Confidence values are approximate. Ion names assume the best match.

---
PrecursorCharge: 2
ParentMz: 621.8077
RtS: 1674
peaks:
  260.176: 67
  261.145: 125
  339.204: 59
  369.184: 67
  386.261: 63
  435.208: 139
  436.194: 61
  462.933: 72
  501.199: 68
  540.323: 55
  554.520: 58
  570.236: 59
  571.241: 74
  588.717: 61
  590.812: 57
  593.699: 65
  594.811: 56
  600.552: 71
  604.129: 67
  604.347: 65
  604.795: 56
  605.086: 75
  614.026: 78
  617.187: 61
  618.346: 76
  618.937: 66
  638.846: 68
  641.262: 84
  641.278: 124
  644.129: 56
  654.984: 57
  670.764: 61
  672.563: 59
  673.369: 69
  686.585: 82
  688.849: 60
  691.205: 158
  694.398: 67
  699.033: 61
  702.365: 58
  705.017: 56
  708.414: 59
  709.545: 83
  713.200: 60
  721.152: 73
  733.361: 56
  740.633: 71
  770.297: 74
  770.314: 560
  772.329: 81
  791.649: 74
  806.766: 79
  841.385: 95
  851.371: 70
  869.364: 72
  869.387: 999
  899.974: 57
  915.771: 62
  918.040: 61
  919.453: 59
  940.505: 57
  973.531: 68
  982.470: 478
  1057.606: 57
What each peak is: 261.15 = y2 +LE, 673.37 = y6, 570.24 = b5, 641.28 = b6 +A, 770.31 = b7 +E, 869.39 = b8 +V, 982.47 = b9 +L, 851.37 = b8-H2O, 841.39 = a8
First choice: MHTEAAEVLLE
Match probability: 99%
PTMs: none
Calculated mass: 1241.5962 Da
Matched intensity: 41%
Backbone bonds with an ion: 5 of 10
From protein: 3-hydroxyisobutyryl-CoA hydrolase, mitochondrial (Hibch, Q8QZS1)
Residues: 30-40
Observed mass: 1241.601 Da
Stretches of unproven order: M1-A5, L10-E11

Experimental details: The sample comes from Mus musculus. Sample conditions: material: liver; extract: endogenous peptide extract. Undigested sample; no protease applied. Acquisition instrument: timsTOF HT.